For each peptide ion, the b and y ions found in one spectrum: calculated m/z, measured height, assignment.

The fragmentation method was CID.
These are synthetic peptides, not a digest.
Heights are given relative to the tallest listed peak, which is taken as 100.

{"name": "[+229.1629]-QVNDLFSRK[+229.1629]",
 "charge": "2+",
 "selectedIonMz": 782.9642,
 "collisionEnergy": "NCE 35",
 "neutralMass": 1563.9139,
 "peakList": [[686.367, 100, "b4"], [879.561, 92, "y5"], [376.276, 45, "y1"], [604.353, 38, "y8++"], [1207.700, 28, "y8"], [766.477, 24, "y4"], [1189.653, 22, "b8"], [440.284, 18, "y5++"], [358.229, 16, "b1"], [1108.631, 13, "y7"], [595.330, 11, "b8++"], [571.340, 9, "b3"], [619.409, 9, "y3"], [946.520, 9, "b6"], [457.297, 8, "b2"], [994.588, 8, "y6"], [799.451, 5, "b5"], [532.377, 4, "y2"], [1033.552, 4, "b7"], [554.819, 3, "y7++"], [497.798, 1, "y6++"]]}

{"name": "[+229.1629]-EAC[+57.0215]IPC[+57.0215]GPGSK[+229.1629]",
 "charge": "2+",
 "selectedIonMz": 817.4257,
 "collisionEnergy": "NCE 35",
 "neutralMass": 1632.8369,
 "peakList": [[931.487, 100, "y7"], [703.365, 68, "b4"], [590.281, 39, "b3"], [674.403, 19, "y5"], [617.382, 13, "y4"], [800.417, 12, "b5"], [1044.571, 9, "y8"], [1017.469, 8, "b7"], [1275.639, 7, "y10"], [359.213, 6, "b1"], [376.276, 6, "y1"], [430.250, 6, "b2"], [1204.602, 6, "y9"], [960.448, 5, "b6"], [1258.576, 5, "b10"], [834.434, 4, "y6"], [466.247, 3, "y7++"], [463.308, 2, "y2"], [1171.544, 2, "b9"], [520.329, 1, "y3"]]}

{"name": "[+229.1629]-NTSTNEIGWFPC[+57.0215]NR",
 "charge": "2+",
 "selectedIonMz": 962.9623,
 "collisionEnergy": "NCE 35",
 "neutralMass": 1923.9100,
 "peakList": [[936.414, 100, "y7"], [876.426, 96, "b6"], [546.245, 83, "y4"], [1379.679, 83, "b10"], [693.314, 62, "y5"], [989.510, 62, "b7"], [1049.499, 62, "y8"], [1232.611, 62, "b9"], [879.393, 42, "y6"], [1046.532, 42, "b8"], [1581.711, 29, "y13"], [747.383, 25, "b5"], [791.359, 25, "y13++"], [1292.584, 25, "y10"], [1480.664, 25, "y12"], [633.341, 21, "b4"], [1178.541, 21, "y9"], [1393.632, 21, "y11"], [344.213, 17, "b1"], [1750.806, 17, "b13"], [445.261, 12, "b2"], [532.293, 12, "b3"], [589.774, 12, "y9++"], [449.193, 8, "y3"], [740.836, 4, "y12++"]]}

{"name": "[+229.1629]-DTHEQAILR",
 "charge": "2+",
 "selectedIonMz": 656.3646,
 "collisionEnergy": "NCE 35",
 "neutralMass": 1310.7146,
 "peakList": [[456.225, 100, "b6++"], [967.532, 59, "y8"], [600.383, 47, "y5"], [420.706, 45, "b5++"], [345.197, 43, "b1"], [712.346, 36, "b4"], [1137.610, 35, "b8"], [512.767, 28, "b7++"], [1024.526, 25, "b7"], [866.484, 24, "y7"], [583.304, 23, "b3"], [911.442, 20, "b6"], [729.425, 18, "y6"], [446.245, 14, "b2"], [569.309, 10, "b8++"], [840.405, 10, "b5"], [472.324, 9, "y4"], [288.203, 5, "y2"], [484.270, 5, "y8++"], [356.677, 4, "b4++"], [401.287, 4, "y3"], [365.216, 3, "y6++"], [433.746, 3, "y7++"]]}

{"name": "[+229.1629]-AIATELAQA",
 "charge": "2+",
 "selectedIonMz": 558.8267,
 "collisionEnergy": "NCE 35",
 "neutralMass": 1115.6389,
 "peakList": [[899.540, 100, "b7"], [828.503, 75, "b6"], [715.419, 50, "b5"], [218.114, 25, "y2"], [289.151, 8, "y3"], [485.328, 8, "b3"], [586.376, 8, "b4"], [402.235, 4, "y4"], [531.277, 4, "y5"]]}

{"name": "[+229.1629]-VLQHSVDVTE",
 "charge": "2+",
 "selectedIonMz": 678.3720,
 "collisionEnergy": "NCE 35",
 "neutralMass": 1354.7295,
 "peakList": [[504.787, 100, "b7++"], [554.322, 48, "b8++"], [604.845, 43, "b9++"], [397.740, 11, "b5++"], [570.381, 9, "b3"], [707.440, 8, "b4"], [893.541, 8, "b6"], [447.274, 4, "b6++"], [794.472, 4, "b5"], [1107.636, 4, "b8"], [249.108, 3, "y2"], [463.203, 3, "y4"], [1008.568, 3, "b7"], [329.239, 2, "b1"], [442.323, 2, "b2"], [562.272, 2, "y5"], [649.304, 2, "y6"], [786.363, 2, "y7"], [1027.505, 2, "y9"]]}

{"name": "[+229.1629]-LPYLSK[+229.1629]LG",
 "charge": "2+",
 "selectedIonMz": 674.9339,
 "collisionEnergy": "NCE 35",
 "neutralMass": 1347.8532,
 "peakList": [[1006.613, 100, "y7"], [343.254, 43, "b1"], [637.418, 18, "b7++"], [580.876, 10, "b6++"], [633.413, 10, "y4"], [746.497, 6, "y5"], [503.810, 5, "y7++"], [546.381, 5, "y3"], [716.454, 4, "b4"], [603.370, 3, "b3"], [803.486, 2, "b5"], [909.561, 2, "y6"]]}

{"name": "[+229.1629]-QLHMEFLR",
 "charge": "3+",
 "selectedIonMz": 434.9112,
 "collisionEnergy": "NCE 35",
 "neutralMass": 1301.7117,
 "peakList": [[304.690, 100, "b3++"], [695.354, 66, "y5"], [564.314, 55, "y4"], [471.313, 52, "b2"], [608.372, 28, "b3"], [508.265, 17, "b6++"], [358.229, 13, "b1"], [416.710, 13, "y6++"], [370.210, 12, "b4++"], [348.181, 11, "y5++"], [175.119, 6, "y1"], [282.661, 3, "y4++"], [288.203, 3, "y2"], [473.252, 2, "y7++"], [832.413, 2, "y6"]]}

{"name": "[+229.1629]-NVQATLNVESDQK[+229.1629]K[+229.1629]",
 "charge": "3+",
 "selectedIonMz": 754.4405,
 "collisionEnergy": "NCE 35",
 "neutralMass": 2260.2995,
 "peakList": [[431.300, 100, "y3++"], [532.329, 31, "y5++"], [1400.722, 31, "b11"], [571.340, 18, "b3"], [810.472, 18, "y10++"], [344.213, 17, "b1"], [703.406, 17, "y8++"], [910.020, 16, "y12++"], [443.282, 15, "b2"], [845.991, 15, "y11++"], [376.276, 13, "y1"], [743.425, 13, "b5"], [959.554, 13, "y13++"], [642.377, 12, "b4"], [1198.663, 12, "b9"], [970.552, 11, "b7"], [1063.651, 11, "y5"], [596.851, 10, "y6++"], [646.385, 10, "y7++"], [733.534, 10, "y2"], [861.592, 10, "y3"], [943.523, 10, "b13++"], [856.509, 9, "b6"], [1192.694, 9, "y6"], [1069.620, 8, "b8"], [488.813, 6, "y4++"], [976.619, 5, "y4"], [759.948, 4, "y9++"], [1405.805, 4, "y8"], [367.270, 3, "y2++"], [1285.695, 2, "b10"], [1291.762, 2, "y7"], [1518.889, 2, "y9"], [1528.781, 1, "b12"]]}

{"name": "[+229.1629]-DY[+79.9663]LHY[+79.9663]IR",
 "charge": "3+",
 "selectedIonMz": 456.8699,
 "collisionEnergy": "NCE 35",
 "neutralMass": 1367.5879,
 "peakList": [[531.233, 100, "y3"], [419.689, 87, "b4++"], [334.649, 74, "y4++"], [541.203, 48, "b5++"], [512.706, 43, "y6++"], [345.197, 34, "b1"], [701.311, 33, "b3"], [288.203, 31, "y2"], [597.745, 26, "b6++"], [588.227, 23, "b2"], [668.292, 20, "y4"], [175.119, 12, "y1"], [391.191, 5, "y5++"], [838.370, 2, "b4"]]}

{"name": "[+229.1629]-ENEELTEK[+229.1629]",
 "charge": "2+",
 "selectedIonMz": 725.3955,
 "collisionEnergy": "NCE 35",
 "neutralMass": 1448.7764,
 "peakList": [[376.276, 100, "y1"], [1074.515, 95, "b7"], [606.366, 80, "y3"], [602.298, 75, "b3"], [848.493, 73, "y5"], [1091.578, 71, "y7"], [719.450, 67, "y4"], [844.425, 53, "b5"], [359.213, 39, "b1"], [505.318, 34, "y2"], [473.256, 31, "b2"], [731.341, 28, "b4"], [945.473, 27, "b6"], [977.535, 20, "y6"], [360.229, 3, "y4++"], [546.293, 3, "y7++"], [424.750, 2, "y5++"], [489.271, 2, "y6++"]]}

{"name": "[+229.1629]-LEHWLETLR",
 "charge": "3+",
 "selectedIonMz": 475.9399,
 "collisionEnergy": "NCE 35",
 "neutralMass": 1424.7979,
 "peakList": [[609.356, 100, "b3"], [398.221, 93, "b4++"], [631.377, 82, "y5"], [518.293, 65, "y4"], [519.284, 31, "b6++"], [305.182, 29, "b3++"], [409.232, 25, "y6++"], [454.763, 25, "b5++"], [817.457, 19, "y6"], [389.251, 17, "y3"], [343.254, 6, "b1"], [472.297, 5, "b2"], [175.119, 3, "y1"], [288.203, 3, "y2"], [569.808, 3, "b7++"], [626.350, 2, "b8++"], [795.435, 2, "b4"]]}

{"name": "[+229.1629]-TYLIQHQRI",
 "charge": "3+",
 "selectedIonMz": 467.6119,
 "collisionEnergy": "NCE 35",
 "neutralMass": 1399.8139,
 "peakList": [[607.365, 100, "b3"], [553.320, 88, "y4"], [681.379, 49, "y5"], [720.449, 43, "b4"], [416.262, 37, "y3"], [494.281, 22, "b2"], [277.164, 20, "y4++"], [848.508, 18, "b5"], [397.735, 14, "y6++"], [288.203, 10, "y2"], [493.287, 10, "b6++"], [557.316, 8, "b7++"], [635.367, 6, "b8++"], [341.193, 4, "y5++"], [454.277, 4, "y7++"], [535.809, 4, "y8++"], [794.463, 4, "y6"]]}